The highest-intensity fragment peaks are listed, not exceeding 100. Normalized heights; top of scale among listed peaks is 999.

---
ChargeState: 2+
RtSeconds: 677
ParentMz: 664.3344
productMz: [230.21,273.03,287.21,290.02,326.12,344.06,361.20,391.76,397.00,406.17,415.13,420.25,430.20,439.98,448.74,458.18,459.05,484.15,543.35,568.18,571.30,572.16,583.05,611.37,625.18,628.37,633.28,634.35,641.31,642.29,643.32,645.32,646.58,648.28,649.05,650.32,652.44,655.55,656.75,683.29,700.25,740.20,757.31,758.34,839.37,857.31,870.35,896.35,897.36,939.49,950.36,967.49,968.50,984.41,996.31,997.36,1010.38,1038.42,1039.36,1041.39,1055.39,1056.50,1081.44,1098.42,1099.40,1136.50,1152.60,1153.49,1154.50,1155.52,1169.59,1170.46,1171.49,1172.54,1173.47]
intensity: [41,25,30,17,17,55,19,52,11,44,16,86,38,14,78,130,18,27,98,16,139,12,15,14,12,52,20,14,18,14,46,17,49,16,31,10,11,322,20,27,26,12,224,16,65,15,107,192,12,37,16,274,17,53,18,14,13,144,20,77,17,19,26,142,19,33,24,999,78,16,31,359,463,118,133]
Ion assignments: 1153.49 -> b12 | 655.55 -> prec-18^2 | 967.49 -> b10 | 757.31 -> y9 | 896.35 -> b9 | 1038.42 -> b11 | 571.30 -> b4 | 458.18 -> b3 | 870.35 -> y10 | 543.35 -> a4 | 1154.50 -> b12 M+1 | 1041.39 -> y12 | 839.37 -> b8 | 984.41 -> y11 | 628.37 -> b5 | 430.20 -> a3 | 939.49 -> a10 | 1136.50 -> b12-17 | 287.21 -> b1 | 683.29 -> y8-17 | 700.25 -> y8 | 273.03 -> y2-17 | 1039.36 -> b11 M+1 | 459.05 -> b3 M+1 | 968.50 -> b10 M+1 | 758.34 -> y9 M+1 | 897.36 -> b9 M+1 | 572.16 -> b4 M+1
Assignment: (+229.16)-GGNIGD(-18.01)GGGAADR
Est. probability: 0.75

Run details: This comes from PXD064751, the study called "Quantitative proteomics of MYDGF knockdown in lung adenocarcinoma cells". Organism of origin: Homo sapiens. Digestion protease: trypsin. The instrument was Orbitrap Fusion Lumos, and the fragmentation method was CID. Fragment masses are of low resolution, good to about 0.5 m/z.